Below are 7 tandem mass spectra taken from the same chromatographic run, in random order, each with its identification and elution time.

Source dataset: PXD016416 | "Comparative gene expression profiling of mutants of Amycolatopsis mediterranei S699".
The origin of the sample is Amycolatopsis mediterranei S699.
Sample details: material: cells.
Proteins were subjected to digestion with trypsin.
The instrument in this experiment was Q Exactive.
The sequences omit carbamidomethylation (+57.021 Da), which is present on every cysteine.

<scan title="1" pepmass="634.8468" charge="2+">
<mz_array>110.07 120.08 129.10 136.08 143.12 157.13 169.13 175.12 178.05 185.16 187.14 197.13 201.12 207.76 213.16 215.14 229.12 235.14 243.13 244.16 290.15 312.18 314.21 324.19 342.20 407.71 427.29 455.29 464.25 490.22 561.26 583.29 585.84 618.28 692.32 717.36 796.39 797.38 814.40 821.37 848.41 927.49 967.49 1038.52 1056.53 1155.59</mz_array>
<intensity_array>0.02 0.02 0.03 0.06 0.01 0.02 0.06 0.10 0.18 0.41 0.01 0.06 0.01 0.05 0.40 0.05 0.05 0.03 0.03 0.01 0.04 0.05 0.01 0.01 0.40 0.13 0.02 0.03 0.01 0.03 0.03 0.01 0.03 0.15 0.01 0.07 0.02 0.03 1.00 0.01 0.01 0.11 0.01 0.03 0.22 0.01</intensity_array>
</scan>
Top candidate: LVELPVGAAEDR (99%)
Peak assignments: {"y1": 175.12, "y2": 290.15, "y4": 490.22, "y5": 561.26, "y6": 618.28, "y7": 717.36, "y8": 814.40, "y8(2+)": 407.71, "y9": 927.49, "y9(2+)": 464.25, "y10": 1056.53, "y11": 1155.59, "b2": 213.16, "b3": 342.20, "b4": 455.29, "y8-H2O": 796.39, "y8-NH3": 797.38, "y10-H2O": 1038.52, "b3-H2O": 324.19, "a2": 185.16, "a3": 314.21, "a4": 427.29, "internal-PV-CO": 169.13, "internal-PV": 197.13, "internal-VE-CO": 201.12, "internal-EL-CO": 215.14, "internal-VE": 229.12, "internal-EL": 243.13}
Eluted at 39.7 min

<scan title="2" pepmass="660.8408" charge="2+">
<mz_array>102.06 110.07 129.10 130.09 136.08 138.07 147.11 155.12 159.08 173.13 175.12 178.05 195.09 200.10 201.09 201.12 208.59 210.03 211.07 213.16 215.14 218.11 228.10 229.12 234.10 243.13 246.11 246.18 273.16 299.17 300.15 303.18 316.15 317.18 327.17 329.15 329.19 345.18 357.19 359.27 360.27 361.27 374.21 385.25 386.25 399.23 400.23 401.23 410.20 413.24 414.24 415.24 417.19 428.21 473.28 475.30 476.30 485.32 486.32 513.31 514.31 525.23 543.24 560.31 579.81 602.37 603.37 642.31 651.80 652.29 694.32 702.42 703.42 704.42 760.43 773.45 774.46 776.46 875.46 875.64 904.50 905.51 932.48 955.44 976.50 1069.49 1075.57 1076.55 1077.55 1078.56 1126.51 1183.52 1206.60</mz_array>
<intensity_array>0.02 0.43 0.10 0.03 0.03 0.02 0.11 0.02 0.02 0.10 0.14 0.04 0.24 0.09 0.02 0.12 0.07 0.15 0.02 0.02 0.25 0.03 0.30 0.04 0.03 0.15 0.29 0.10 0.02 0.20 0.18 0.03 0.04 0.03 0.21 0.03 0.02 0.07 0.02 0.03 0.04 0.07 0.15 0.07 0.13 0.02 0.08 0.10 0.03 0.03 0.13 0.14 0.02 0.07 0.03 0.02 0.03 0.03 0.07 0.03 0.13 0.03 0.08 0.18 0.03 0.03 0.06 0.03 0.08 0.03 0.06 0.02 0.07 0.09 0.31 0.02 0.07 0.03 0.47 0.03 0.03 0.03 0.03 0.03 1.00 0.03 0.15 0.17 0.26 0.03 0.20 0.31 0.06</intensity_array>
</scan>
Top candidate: SGTVTDVTSVAQR (99%)
Peak assignments: {"y1": 175.12, "y2": 303.18, "y3": 374.21, "y4": 473.28, "y5": 560.31, "y7": 760.43, "y8": 875.46, "y9": 976.50, "y10": 1075.57, "b3": 246.11, "b4": 345.18, "y3-NH3": 357.19, "y11-H2O(2+)": 579.81, "b3-H2O": 228.10, "b4-H2O": 327.17, "b5-H2O": 428.21, "b6-H2O": 543.24, "b7-H2O": 642.31, "a3": 218.11, "a4": 317.18, "internal-VAQ": 299.17, "internal-VTD": 316.15}
Further peaks fit a co-eluting peptide: HGGGGGGFGGGGFGSR (2+, m/z 660.79): b2 195.09, y8 694.32, y11 955.44, y13 1069.49, y14 1126.51, y15 1183.52
Eluted at 36.6 min

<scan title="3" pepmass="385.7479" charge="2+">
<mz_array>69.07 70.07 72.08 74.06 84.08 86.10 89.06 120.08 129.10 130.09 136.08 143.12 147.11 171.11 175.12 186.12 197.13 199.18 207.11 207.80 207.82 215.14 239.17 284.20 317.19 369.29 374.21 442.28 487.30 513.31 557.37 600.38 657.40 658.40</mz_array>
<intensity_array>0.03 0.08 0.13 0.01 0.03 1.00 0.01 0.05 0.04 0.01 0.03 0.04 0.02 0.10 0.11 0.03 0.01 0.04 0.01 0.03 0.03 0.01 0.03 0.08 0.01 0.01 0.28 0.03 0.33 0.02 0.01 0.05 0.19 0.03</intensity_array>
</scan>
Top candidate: IGILGAAR (99%)
Peak assignments: {"y1": 175.12, "y3": 317.19, "y4": 374.21, "y5": 487.30, "y6": 600.38, "y7": 657.40, "b2": 171.11, "b3": 284.20, "a2": 143.12, "imm. L/I": 86.10}
Eluted at 35.7 min

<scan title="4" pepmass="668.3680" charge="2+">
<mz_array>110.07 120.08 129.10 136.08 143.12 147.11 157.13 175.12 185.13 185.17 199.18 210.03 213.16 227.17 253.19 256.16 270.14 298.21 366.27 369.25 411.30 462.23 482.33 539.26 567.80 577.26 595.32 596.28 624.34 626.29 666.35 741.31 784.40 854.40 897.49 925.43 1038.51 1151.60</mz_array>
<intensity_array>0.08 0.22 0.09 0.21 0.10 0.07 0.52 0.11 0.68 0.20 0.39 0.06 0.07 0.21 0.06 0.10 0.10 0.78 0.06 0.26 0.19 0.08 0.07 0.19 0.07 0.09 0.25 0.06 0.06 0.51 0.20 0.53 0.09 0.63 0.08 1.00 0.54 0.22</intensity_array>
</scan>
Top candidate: AILLALDSGYSGR (99%)
Peak assignments: {"y1": 175.12, "y5": 539.26, "y6": 626.29, "y7": 741.31, "y8": 854.40, "y9": 925.43, "y10": 1038.51, "y11": 1151.60, "b2": 185.13, "b3": 298.21, "b4": 411.30, "b5": 482.33, "a2": 157.13, "internal-IL-CO": 199.18, "internal-IL": 227.17, "imm. Y": 136.08}
Eluted at 46.3 min

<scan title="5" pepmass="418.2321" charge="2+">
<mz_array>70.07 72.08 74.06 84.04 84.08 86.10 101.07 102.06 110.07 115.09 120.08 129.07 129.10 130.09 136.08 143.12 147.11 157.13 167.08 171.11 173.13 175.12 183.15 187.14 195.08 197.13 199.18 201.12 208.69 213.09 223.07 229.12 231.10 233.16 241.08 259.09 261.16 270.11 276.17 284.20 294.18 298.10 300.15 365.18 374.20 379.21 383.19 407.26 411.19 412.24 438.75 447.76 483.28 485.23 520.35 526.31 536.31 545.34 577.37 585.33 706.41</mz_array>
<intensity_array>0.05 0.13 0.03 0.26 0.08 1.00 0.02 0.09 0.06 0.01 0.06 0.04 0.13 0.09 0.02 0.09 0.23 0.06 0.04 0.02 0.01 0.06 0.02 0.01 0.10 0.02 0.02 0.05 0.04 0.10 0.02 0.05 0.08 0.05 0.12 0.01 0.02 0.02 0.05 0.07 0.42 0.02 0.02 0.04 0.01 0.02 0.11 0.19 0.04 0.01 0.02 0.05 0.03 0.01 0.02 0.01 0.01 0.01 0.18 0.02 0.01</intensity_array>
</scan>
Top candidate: EEGLIFK (99%)
Peak assignments: {"y1": 147.11, "y2": 294.18, "y3": 407.26, "y4": 520.35, "y5": 577.37, "y6": 706.41, "b2": 259.09, "y1-H2O": 129.10, "y1-NH3": 130.09, "y2-H2O": 276.17, "b2-H2O": 241.08, "b3-H2O": 298.10, "b4-H2O": 411.19, "a1": 102.06, "a2": 231.10, "internal-GL-CO": 143.12, "internal-GL": 171.11, "internal-IF-CO": 233.16, "internal-IF": 261.16, "internal-GLI": 284.20, "internal-EGL": 300.15, "imm. E-H2O": 84.04, "imm. K-NH3": 84.08, "imm. L/I": 86.10, "imm. F": 120.08}
Eluted at 37.3 min

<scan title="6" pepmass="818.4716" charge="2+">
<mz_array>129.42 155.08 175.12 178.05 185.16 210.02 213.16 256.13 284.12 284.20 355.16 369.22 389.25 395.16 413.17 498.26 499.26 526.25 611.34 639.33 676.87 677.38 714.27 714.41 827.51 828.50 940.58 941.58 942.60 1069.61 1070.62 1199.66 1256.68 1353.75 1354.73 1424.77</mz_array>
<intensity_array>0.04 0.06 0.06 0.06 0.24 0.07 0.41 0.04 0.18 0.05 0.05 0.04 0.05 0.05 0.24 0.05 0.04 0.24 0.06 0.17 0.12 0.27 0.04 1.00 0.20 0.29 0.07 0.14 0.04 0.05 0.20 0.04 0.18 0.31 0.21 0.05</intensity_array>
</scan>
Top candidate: VLAPGEELIPVETIR (99%)
Peak assignments: {"y1": 175.12, "y3": 389.25, "y6": 714.41, "y7": 827.51, "y8": 940.58, "y9": 1069.61, "y12(2+)": 676.87, "b2": 213.16, "b3": 284.20, "a2": 185.16, "internal-PG": 155.08, "internal-PGE": 284.12, "internal-APGE": 355.16, "internal-PGEE": 413.17, "internal-PGEEL": 526.25, "internal-PGEELI": 639.33}
Eluted at 49.6 min

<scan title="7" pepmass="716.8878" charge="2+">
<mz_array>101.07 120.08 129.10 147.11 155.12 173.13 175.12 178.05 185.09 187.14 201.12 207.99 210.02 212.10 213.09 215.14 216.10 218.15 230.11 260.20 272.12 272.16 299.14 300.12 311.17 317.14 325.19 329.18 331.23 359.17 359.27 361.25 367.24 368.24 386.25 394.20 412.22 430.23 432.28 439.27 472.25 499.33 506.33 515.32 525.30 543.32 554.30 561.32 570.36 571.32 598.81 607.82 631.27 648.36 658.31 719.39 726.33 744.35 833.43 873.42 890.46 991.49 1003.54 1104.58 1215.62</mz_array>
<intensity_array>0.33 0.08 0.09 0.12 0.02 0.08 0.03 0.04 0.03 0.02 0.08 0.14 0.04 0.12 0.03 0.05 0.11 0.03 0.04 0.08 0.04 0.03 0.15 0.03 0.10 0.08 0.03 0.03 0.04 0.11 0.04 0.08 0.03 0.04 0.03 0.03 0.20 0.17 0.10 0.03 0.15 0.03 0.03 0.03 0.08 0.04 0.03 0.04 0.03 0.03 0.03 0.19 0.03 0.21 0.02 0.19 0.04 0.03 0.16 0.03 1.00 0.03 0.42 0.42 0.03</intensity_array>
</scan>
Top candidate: LSQTLGNASEATLK (99%)
Peak assignments: {"y1": 147.11, "y2": 260.20, "y3": 361.25, "y4": 432.28, "y5": 561.32, "y6": 648.36, "y7": 719.39, "y8": 833.43, "y9": 890.46, "y10": 1003.54, "y11": 1104.58, "b2": 201.12, "b3": 329.18, "b4": 430.23, "b5": 543.32, "y1-H2O": 129.10, "y9-NH3": 873.42, "y12-NH3": 1215.62, "y12-H2O(2+)": 607.82, "b3-H2O": 311.17, "b4-H2O": 412.22, "b5-H2O": 525.30, "a2": 173.13, "a5": 515.32, "internal-TL-CO": 187.14, "internal-QT-H2O": 212.10, "internal-TL": 215.14, "internal-SQ": 216.10, "internal-QT": 230.11, "internal-SQT-H2O": 299.14, "internal-SQT": 317.14, "imm. Q": 101.07}
Eluted at 34.0 min